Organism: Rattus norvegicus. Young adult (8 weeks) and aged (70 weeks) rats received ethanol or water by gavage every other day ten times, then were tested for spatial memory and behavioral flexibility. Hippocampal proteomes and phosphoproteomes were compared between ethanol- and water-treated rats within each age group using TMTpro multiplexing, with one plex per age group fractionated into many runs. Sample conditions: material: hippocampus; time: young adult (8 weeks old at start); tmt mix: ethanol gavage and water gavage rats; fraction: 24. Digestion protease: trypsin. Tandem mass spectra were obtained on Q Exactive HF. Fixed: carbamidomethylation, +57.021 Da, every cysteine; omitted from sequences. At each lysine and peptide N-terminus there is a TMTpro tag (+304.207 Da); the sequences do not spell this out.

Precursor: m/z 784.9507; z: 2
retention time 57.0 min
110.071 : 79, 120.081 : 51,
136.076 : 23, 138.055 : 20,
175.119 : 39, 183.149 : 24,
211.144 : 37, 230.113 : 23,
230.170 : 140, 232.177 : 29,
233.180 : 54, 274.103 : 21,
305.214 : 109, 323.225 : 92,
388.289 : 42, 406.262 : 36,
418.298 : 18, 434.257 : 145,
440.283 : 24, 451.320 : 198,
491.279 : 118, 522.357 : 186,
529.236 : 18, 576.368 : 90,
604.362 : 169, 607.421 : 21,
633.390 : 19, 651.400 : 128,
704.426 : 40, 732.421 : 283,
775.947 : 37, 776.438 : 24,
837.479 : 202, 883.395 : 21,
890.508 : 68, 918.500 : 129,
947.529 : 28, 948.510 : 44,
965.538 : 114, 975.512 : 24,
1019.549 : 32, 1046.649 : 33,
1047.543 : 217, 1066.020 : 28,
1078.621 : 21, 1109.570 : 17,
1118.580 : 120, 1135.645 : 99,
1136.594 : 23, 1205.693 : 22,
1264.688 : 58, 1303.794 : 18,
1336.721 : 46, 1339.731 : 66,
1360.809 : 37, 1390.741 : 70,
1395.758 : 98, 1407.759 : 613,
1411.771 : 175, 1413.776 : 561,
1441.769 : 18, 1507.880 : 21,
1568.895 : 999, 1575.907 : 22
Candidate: EGIQWEAK
Confidence: high, 99%
PTMs: only the fixed ones | Theoretical neutral mass: 1567.8855 Da | Intensity explained: 57% | Bond coverage: 7 of 7 | Protein match: Chromodomain-helicase-DNA-binding protein 4 (Chd4, E9PU01) | Residues: 417-424 | Organism: Rattus norvegicus | Observed mass: 1567.887 Da | Residues the ladder does not order: none
Ions assigned:
- whole tag, 305.214
- a(1), 406.262
- b(1), 434.257
- y(1), 451.320
- b(2), 491.279
- y(2), 522.357
- a(3), 576.368
- b(3), 604.362
- y(3)-H2O, 633.390
- y(3), 651.400
- a(4), 704.426
- b(4), 732.421
- p-H2O^2, 775.947
- p-NH3^2, 776.438
- y(4), 837.479
- a(5), 890.508
- b(5), 918.500
- y(5)-H2O, 947.529
- y(5)-NH3, 948.510
- y(5), 965.538
- a(6), 1019.549
- b(6), 1047.543
- y(6), 1078.621
- b(7), 1118.580
- y(7), 1135.645
- p, 1568.895